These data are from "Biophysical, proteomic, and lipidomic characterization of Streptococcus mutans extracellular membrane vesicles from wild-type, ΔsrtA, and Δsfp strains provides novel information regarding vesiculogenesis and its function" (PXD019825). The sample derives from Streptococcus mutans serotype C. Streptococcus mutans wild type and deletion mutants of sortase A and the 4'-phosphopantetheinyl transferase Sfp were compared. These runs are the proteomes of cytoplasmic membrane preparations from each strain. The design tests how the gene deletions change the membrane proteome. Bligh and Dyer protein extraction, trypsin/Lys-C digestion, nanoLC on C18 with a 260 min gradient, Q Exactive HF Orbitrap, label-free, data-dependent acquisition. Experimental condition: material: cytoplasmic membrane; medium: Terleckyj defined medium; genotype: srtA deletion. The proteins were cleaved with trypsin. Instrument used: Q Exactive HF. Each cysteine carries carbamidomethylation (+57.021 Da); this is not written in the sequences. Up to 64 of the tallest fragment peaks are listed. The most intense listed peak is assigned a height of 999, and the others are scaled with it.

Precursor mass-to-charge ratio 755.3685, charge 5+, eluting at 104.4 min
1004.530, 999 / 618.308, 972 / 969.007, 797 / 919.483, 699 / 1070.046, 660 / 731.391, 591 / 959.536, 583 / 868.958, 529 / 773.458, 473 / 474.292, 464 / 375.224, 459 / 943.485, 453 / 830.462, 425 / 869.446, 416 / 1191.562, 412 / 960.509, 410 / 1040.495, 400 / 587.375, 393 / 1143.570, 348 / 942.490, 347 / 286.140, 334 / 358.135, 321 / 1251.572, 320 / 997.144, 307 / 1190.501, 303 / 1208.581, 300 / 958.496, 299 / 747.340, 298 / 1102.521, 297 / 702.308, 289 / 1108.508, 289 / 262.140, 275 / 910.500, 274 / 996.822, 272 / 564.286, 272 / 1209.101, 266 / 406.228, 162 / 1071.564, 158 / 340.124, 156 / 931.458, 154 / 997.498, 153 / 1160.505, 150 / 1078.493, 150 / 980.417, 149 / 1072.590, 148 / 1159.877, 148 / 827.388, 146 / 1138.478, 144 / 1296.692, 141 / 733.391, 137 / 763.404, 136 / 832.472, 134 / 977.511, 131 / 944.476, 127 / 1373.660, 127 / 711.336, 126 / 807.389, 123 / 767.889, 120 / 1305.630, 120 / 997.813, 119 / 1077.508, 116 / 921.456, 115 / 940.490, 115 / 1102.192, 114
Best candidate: AIIGDGGAMGGKDSQEFMAVTPDRTDLEHWLVLDK [high, 90%]
Error: -4.6 ppm
Intensity explained: 37%
Bond coverage: 12 of 34
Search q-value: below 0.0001
Source protein: Proline--tRNA ligase (proS, Q8DSJ9)
Organism: Streptococcus mutans
Assigned peaks:
- 262.140: y2
- 286.140: IGD internal
- 375.224: y3
- 474.292: y4
- 587.375: y5
- 773.458: y6
- 868.958: y14^2
- 910.500: y7
- 919.483: y15^2
- 960.509: y16-NH3^2
- 969.007: y16^2
- 1004.530: y17^2
- 1070.046: y18^2
- 1143.570: y19^2